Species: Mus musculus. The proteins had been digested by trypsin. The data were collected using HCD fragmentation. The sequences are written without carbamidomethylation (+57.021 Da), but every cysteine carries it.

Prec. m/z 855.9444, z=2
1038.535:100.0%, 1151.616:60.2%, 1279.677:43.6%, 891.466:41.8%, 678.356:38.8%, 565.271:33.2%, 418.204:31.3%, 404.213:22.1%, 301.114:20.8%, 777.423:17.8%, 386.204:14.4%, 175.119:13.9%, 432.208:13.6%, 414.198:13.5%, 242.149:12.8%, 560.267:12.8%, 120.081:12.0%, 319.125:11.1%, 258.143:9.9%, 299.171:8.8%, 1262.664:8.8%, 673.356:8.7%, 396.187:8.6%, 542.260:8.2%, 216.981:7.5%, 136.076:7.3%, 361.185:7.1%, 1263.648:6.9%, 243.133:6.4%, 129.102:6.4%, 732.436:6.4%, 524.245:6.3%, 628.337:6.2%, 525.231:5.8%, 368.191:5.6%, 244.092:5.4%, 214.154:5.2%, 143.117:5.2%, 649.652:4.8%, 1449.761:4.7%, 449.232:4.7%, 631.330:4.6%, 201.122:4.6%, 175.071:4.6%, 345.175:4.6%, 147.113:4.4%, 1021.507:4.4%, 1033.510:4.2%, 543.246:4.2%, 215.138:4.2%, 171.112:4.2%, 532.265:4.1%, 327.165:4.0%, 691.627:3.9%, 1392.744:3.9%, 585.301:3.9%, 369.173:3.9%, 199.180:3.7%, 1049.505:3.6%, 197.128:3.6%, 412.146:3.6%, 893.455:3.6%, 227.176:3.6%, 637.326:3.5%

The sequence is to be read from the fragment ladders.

Precursor neutral mass is 1709.874 Da (m/z 855.9444, charge state 2+).

From a start of water plus a proton (19.018), the y ions read from the C-terminal end:
y1 175.119: +156.101 = R
y? 361.185: +186.066 = a mass that would fit W, or A + D, or E + G
y? 418.204: +57.019 = G
y? 565.271: +147.067 = F
y? 678.356: +113.085 = L/I
y? 777.423: +99.067 = V
y? 891.466: +114.043 = N
y? 1038.535: +147.069 = F
y? 1151.616: +113.081 = L/I
y? 1279.677: +128.061 = Q
Interval from the last y ion to the full peptide (MH+): 431.20 = unidentified residues

Start at 1.007 (a proton) and follow the b series from the N-terminus:
b2 175.071: +174.064 = maybe S + S
b4 319.125: +144.054 = a mass that would fit G + S
b5 432.208: +113.083 = L/I
b6 560.267: +128.059 = Q
b7 673.356: +113.089 = L/I

Together the steps give <174.064><144.054>LQLFNVLFG<186.066>R, with each open stretch written as its mass. Each L may be isoleucine.

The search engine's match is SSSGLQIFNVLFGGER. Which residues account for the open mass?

- SS: calculated 174.064, observed 174.064
- SG: calculated 144.053, observed 144.054
- GE: calculated 186.064, observed 186.066
Whole peptide: calculated 1709.874 Da, measured 1709.874.

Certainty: 0.99
Peak assignments: imm. F (120.081), int GL-CO (143.117), int GL (171.112), b2 (175.071), y1 (175.119), int LQ-CO (214.154), int LQ (242.149), b3-H2O (244.092), int SGL (258.143), int GLQ (299.171), b4-H2O (301.114), b4 (319.125), int SSGL (345.175), y3 (361.185), int SGLQ (386.204), a5 (404.213), b5-H2O (414.198), y4 (418.204), b5 (432.208), b6-H2O (542.260), b6 (560.267), y5 (565.271), b7 (673.356), y6 (678.356), y7 (777.423), y8 (891.466), y9-NH3 (1021.507), y9 (1038.535), y10 (1151.616), y11 (1279.677)